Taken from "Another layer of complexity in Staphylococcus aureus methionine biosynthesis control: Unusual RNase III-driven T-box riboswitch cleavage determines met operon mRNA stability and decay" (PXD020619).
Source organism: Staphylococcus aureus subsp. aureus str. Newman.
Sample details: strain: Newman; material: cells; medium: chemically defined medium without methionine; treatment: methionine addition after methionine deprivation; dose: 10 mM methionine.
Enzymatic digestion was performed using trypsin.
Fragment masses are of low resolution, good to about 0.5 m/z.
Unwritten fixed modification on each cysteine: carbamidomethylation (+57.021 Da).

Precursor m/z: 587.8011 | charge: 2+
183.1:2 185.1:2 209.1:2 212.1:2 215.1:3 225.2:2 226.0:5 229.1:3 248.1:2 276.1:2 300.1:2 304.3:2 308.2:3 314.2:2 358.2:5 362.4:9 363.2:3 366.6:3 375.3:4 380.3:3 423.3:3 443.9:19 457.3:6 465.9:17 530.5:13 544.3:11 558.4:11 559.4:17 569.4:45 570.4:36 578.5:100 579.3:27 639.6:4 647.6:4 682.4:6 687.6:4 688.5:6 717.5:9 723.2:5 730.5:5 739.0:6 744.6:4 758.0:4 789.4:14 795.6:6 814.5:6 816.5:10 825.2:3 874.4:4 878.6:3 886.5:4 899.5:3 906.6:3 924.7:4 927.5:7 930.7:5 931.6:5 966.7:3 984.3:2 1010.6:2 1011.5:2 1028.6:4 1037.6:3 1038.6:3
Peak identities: 276.1 is y2, 358.2 is y3-NH3, 375.3 is y3, 465.9 is y8 2+, 530.5 is y9 2+, 559.4 is y5, 578.5 is parent-H2O 2+, 688.5 is y6, 816.5 is y7, 899.5 is b8, 930.7 is y8, 1010.6 is b9-H2O, 1028.6 is b9
Matches:
- DENKEALVEK: 99%
Modifications: none | Theoretical neutral mass: 1173.5877 Da | Share of listed intensity explained: 36% | From protein: 6-phosphogluconate dehydrogenase, decarboxylating (gnd, Q931R3) | Location: 242-251 | Neutral mass: 1173.588 Da | Order taken from the database: A6-L7